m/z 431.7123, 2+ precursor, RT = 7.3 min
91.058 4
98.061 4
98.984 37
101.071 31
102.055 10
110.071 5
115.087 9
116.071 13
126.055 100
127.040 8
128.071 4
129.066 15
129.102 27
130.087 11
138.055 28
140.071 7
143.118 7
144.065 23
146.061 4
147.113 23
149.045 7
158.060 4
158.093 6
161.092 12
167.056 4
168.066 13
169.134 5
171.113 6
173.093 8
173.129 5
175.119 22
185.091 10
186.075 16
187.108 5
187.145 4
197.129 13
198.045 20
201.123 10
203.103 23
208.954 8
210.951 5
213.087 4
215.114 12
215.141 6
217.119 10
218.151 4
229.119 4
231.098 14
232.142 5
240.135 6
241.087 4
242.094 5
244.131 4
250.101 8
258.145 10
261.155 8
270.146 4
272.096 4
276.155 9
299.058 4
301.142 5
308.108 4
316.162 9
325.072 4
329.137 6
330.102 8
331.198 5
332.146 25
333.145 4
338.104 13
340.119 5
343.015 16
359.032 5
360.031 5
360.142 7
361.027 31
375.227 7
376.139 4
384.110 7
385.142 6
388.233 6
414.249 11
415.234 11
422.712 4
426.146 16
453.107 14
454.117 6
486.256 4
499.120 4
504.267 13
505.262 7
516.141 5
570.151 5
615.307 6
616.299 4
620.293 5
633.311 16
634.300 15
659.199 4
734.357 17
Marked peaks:
m/z 147.113: y1 +K
m/z 276.155: y2 +E
m/z 375.227: y3 +V
m/z 504.267: y4 +E
m/z 633.311: y5 +E
m/z 734.357: y6 +T
m/z 129.066: b2 +GA
m/z 129.102: y1-18
m/z 130.087: y1-17
m/z 258.145: y2-18
m/z 486.256: y4-18
m/z 101.071: a2
m/z 422.712: parent-18^2+
m/z 102.055: Imm-E
Proposed peptide: GATEEVEK
Conf.: very strong, 99%
PTMs: none | Calculated mass: 861.4080 Da | Matched intensity: 19% | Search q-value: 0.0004 | Order not fixed by the main ion series: G1-A2

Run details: Enzyme used for proteolysis: trypsin. Acquired on Orbitrap Exploris 240 with HCD.